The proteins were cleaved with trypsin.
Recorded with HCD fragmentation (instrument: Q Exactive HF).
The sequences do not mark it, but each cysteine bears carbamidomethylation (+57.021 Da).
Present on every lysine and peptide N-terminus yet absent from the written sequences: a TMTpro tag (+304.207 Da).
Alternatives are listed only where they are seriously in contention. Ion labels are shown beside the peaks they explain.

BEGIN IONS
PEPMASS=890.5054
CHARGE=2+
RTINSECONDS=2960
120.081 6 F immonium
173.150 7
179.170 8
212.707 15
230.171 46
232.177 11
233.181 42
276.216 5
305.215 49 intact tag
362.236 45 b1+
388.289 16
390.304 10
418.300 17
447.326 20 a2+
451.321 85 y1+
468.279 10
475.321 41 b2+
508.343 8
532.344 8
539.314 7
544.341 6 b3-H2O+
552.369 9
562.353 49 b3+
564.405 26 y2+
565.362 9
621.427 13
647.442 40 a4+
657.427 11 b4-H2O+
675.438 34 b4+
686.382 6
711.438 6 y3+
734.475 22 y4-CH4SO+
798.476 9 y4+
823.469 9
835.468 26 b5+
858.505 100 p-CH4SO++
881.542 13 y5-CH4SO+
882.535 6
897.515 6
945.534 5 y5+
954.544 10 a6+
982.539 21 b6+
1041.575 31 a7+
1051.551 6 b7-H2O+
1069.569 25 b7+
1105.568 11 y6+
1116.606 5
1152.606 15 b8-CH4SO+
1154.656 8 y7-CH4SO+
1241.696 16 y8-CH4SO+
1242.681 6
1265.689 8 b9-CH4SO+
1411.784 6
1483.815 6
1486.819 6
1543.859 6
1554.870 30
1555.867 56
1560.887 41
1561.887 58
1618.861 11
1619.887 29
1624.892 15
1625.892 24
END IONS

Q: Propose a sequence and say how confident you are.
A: GISICFSM(ox)LK
Conf.: 99%

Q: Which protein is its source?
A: Exportin-7 (XPO7, Q9UIA9), residues 831 to 840.

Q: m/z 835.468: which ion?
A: Ion b5+ is the peak at m/z 835.468: the first 5 residues (GISIC), charge 1+.

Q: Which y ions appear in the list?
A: y1, y2, y3, y4, y5 and y6.